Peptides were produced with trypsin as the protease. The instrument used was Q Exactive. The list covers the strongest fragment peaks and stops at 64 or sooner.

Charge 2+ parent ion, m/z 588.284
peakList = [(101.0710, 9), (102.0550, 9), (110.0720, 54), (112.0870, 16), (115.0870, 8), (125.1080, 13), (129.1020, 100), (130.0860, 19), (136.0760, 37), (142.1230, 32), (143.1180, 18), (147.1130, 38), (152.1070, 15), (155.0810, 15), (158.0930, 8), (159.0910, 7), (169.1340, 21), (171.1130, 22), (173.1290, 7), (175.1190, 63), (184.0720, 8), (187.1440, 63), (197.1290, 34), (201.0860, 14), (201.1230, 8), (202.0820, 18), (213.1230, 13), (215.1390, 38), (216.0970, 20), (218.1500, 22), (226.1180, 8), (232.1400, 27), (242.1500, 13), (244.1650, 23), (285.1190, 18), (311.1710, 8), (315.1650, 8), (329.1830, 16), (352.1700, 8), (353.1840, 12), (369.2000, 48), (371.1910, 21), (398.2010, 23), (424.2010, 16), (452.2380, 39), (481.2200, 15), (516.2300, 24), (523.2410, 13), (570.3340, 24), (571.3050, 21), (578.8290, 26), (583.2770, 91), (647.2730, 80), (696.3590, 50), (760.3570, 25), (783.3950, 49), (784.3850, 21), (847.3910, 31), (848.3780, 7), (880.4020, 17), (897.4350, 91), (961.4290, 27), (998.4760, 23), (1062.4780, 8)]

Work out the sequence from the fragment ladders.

The uncharged mass of the precursor at m/z 588.284 (2+) is 1174.553 Da.

y series, C-terminal residue first, counted from water plus a proton (19.018):
y1 175.1190: +156.1012 = R
y2 232.1400: +57.0210 = G
y3 369.2000: +137.0600 = H
y4 516.2300: +147.0300 = M(+15.99)
y5 647.2730: +131.0430 = M
y6 760.3570: +113.0840 = L/I
y7 847.3910: +87.0340 = S
y8 961.4290: +114.0380 = N
y9 1062.4780: +101.0490 = T
Between the last y ion and the whole peptide (MH+): 113.08 = L/I

b-ion series, N-terminus onward, starting at 1.007 (a proton):
b2 215.1390: +214.1317 = a gap consistent with L/I + T
b3 329.1830: +114.0440 = N

The matched peptide is LTNSLMM[Oxidation]HGR, calculated mass 1174.559 Da. Telling L from I takes more than these masses.

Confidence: fairly high
Assignments:
175.1190	y1
232.1400	y2
369.2000	y3
516.2300	y4
647.2730	y5
760.3570	y6
847.3910	y7
424.2010	y7(2+)
961.4290	y8
481.2200	y8(2+)
1062.4780	y9
215.1390	b2
329.1830	b3
158.0930	y1-NH3
352.1700	y3-NH3
452.2380	y4-CH4SO
583.2770	y5-CH4SO
696.3590	y6-CH4SO
783.3950	y7-CH4SO
897.4350	y8-CH4SO
998.4760	y9-CH4SO
197.1290	b2-H2O
311.1710	b3-H2O
398.2010	b4-H2O
187.1440	a2
315.1650	internal-NSL
110.0720	Imm-H
112.0870	Imm-R-NH3